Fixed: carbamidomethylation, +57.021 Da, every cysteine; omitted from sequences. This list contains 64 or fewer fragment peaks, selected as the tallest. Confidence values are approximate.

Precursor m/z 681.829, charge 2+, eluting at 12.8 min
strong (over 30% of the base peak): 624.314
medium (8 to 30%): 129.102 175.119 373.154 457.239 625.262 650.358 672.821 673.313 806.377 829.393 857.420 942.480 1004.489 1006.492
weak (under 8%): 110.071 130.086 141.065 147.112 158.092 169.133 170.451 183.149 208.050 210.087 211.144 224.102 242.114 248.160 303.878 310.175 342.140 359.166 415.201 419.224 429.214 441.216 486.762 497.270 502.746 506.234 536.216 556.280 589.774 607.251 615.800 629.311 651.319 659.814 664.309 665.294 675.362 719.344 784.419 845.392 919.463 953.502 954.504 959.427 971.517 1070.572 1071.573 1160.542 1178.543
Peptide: DSRFPNQNQTR
How sure: near certain
Mods: none
Cleavages seen: 6 of 10
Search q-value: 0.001
Source protein: Cytochrome c oxidase subunit 6B1 (COX6B1, P14854)
Peptide ends: one end was not made by the enzyme
Order not fixed by the main ion series: S2-R3, P5-Q7, Q9-T10
Fragment matches: 175.119: y1 | 857.420: y7 | 429.214: y7++ | 1004.489: y8 | 502.746: y8++ | 624.314: y10++ | 359.166: b3 | 506.234: b4 | 845.392: b7 | 959.427: b8 | 158.092: y1-NH3 | 615.800: y10-NH3++ | 342.140: b3-NH3 | 672.821: prec-H2O++ | 673.313: prec-NH3++

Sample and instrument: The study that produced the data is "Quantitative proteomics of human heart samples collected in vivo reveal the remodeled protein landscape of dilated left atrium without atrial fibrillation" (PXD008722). Material from Homo sapiens was analysed. Sample details: material: right atrium biopsy; clinical group: mitral valve regurgitation; fraction: 4. The proteins underwent trypsin digestion. The peptide ions were fragmented by HCD; the mass spectrometer was Q Exactive.